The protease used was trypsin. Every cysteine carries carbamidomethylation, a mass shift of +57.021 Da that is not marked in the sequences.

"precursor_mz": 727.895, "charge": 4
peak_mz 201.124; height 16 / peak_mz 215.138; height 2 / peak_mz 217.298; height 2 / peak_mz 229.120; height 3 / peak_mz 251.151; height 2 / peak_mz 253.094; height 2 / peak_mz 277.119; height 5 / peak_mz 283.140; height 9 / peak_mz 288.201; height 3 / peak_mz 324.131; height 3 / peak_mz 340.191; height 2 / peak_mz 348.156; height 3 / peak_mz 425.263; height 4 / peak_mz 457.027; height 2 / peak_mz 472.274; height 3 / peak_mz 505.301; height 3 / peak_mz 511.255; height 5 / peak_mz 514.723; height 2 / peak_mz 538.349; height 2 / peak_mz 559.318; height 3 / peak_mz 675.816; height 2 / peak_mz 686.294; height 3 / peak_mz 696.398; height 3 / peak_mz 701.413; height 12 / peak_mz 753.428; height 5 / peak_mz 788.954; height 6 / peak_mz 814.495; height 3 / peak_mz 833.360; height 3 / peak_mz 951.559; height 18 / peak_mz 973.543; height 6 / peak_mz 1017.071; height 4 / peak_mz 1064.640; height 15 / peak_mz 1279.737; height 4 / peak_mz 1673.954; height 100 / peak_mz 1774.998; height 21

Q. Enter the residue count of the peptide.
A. It has 26 residues.

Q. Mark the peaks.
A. b2 (201.12); internal IT (215.14); internal LD (229.12); internal LH (251.15); internal FE (277.12); internal PAN (283.14); y2 (288.20); internal FEA (348.16); y3 (425.26); internal PANLD (511.26); y4 (538.35); y5 (701.41); y12++ (753.43); y13++ (788.95); y6 (814.50); y7 (951.56); y8 (1064.64); y14 (1673.95); y15 (1775.00)

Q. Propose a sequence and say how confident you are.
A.
  SLFEASEISGITPANLDVLHLYIHLR [99%]

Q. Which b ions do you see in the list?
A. b2.